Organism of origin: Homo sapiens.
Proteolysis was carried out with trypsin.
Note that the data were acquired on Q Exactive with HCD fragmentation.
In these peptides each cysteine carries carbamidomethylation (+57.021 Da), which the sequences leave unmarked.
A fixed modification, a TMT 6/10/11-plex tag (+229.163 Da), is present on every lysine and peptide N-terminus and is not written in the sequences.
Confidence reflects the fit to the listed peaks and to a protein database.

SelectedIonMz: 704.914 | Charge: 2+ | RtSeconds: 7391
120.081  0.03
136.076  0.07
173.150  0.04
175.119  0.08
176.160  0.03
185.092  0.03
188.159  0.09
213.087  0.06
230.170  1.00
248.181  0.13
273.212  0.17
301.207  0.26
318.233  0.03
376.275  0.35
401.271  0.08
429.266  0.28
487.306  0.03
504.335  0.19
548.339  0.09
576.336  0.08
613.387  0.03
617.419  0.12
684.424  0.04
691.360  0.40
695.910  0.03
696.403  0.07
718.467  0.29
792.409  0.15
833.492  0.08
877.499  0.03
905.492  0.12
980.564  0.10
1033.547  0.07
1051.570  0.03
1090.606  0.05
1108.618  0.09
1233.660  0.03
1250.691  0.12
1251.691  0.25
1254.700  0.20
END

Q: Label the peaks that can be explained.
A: 376.28: y(1) +K, 504.34: y(2) +Q, 617.42: y(3) +L, 718.47: y(4) +T, 833.49: y(5) +D, 980.56: y(6) +F, 1108.62: y(7) +Q, 301.21: b(1) +A, 429.27: b(2) +Q, 576.34: b(3) +F, 691.36: b(4) +D, 792.41: b(5) +T, 905.49: b(6) +L, 1033.55: b(7) +Q, 487.31: y(2)-NH3, 1090.61: y(7)-H2O, 273.21: a(1), 401.27: a(2), 548.34: a(3), 877.50: a(6), 695.91: precursor-H2O 2+, 696.40: precursor-NH3 2+, 120.08: imm F, 230.17: tag ion

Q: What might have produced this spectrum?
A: AQFDTLQK
Confidence: 99%
Other contenders: n/a

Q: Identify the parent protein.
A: Tyrosine-protein kinase Yes (YES1, P07947), residues 228 to 235.

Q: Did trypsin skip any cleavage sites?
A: No missed sites.

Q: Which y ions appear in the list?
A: y1, y2, y3, y4, y5, y6 and y7.